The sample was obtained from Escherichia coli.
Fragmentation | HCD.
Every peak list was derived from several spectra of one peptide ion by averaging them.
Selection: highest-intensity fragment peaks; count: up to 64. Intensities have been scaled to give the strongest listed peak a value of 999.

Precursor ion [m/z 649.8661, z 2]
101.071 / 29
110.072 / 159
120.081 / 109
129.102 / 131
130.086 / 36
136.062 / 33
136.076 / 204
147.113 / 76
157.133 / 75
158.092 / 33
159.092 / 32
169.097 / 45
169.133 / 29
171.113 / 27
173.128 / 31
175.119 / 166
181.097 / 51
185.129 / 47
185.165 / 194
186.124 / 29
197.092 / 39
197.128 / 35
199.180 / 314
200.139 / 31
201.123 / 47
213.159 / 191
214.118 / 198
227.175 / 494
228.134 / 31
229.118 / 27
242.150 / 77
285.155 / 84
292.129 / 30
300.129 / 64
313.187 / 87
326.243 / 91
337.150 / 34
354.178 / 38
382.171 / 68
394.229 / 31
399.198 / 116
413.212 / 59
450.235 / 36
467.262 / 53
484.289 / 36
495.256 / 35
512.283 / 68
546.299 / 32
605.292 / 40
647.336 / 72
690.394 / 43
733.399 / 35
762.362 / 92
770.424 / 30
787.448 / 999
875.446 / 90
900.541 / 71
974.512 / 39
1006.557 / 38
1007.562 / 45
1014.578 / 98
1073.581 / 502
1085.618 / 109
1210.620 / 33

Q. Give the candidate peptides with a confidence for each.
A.
  VNANIPASILMR (very high, 99%)

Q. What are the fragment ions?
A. y(1)-17 158.092, y(1) 175.119, a(2) 186.124, b(2)-17 197.092, b(2) 214.118, b(3) 285.155, NAN internal 300.129, b(4)-17 382.171, y(7)^2 394.229, b(4) 399.198, NANI internal 413.212, a(5) 484.289, b(5)-17 495.256, b(5) 512.283, y(6) 690.394, y(7)-17 770.424, y(7) 787.448, y(8) 900.541, y(9) 1014.578, y(10) 1085.618